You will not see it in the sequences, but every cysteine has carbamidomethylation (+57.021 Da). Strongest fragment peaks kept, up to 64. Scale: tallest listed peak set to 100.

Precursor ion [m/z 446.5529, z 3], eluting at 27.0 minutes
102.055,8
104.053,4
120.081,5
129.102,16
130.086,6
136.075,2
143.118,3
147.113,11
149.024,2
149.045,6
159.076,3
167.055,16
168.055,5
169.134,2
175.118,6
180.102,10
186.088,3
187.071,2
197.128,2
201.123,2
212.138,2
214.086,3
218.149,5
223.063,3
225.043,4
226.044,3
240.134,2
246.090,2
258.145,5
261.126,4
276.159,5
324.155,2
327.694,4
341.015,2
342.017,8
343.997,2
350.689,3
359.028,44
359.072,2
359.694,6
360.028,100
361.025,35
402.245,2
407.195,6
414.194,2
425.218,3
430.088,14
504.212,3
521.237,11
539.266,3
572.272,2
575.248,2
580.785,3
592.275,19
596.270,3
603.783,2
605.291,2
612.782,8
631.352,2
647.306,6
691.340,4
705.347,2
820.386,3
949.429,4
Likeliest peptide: LM[Oxidation]KEEVANMEK (secure, 99%)
Mods: oxidation on M2
Matched intensity: 29%
Residues whose order the peaks leave open: M9-E10
Ions assigned:
* 147.113 = y(1)
* 407.195 = y(3)
* 521.237 = y(4)
* 592.275 = y(5)
* 691.340 = y(6)
* 820.386 = y(7)
* 949.429 = y(8)
* 539.266 = y(9)(2+)
* 612.782 = y(10)(2+)
* 261.126 = b(2)
* 647.306 = b(5)
* 324.155 = b(5)(2+)
* 596.270 = b(10)(2+)
* 129.102 = y(1)-H2O
* 130.086 = y(1)-NH3
* 258.145 = y(2)-H2O
* 504.212 = y(4)-NH3
* 575.248 = y(5)-NH3
* 580.785 = y(10)-CH4SO(2+)
* 603.783 = y(10)-H2O(2+)
* 197.128 = b(2)-CH4SO
* 425.218 = precursor-CH4SO(3+)
* 102.055 = imm(E)
* 104.053 = imm(M)

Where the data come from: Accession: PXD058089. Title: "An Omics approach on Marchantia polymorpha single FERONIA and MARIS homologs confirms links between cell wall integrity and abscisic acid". Derived from Marchantia polymorpha. Recorded for this sample: run type: fraction series; material: thallus with rhizoids; pooled conditions: Tak-1, Tak-2, Mpfer-1, Mpmri-1; extract: strong cation exchange fractionation; fraction: SCX fraction 6. Digest: trypsin. How were the spectra acquired? On Q Exactive Plus, using HCD.